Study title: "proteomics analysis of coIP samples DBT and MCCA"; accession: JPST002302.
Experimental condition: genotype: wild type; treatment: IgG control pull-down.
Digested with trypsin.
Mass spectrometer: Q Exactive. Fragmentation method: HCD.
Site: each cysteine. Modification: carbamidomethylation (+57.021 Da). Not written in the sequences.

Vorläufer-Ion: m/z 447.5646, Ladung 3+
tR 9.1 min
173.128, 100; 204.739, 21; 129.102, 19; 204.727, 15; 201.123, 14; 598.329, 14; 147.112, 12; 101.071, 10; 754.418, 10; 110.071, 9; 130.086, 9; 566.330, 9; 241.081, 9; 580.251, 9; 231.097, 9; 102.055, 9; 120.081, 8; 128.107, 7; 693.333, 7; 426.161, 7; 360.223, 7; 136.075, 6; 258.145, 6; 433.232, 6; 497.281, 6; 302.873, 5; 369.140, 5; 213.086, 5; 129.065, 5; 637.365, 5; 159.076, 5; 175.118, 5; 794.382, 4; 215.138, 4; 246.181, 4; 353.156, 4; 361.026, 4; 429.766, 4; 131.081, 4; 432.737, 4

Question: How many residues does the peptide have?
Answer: A total of 12 residues.

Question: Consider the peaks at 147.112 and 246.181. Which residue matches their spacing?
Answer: Here the gap is 99.069, a match for valine (V) with its residue mass of 99.068.

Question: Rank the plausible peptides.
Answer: SLEEQGVTHNVK
Confidence: 99%

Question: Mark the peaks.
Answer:
immonium Q: 101.071
immonium E: 102.055
immonium H: 110.071
y1-H2O: 129.102
y1-NH3: 130.086
y1: 147.112
a2: 173.128
b2: 201.123
y2: 246.181
internal-GVT: 258.145
internal-THN: 353.156
y3: 360.223
y8-H2O++: 432.737
y8-NH3++: 433.232
y4: 497.281
y5: 598.329
y7: 754.418

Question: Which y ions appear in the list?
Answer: y1, y2, y3, y4, y5 and y7.

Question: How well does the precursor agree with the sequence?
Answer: The theoretical value, m/z 447.5650, yields a relative error of -0.9 ppm.

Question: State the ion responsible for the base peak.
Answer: m/z: 173.128 | Ion: a2 | Description: the first 2 residues (SL), charge 1+, minus CO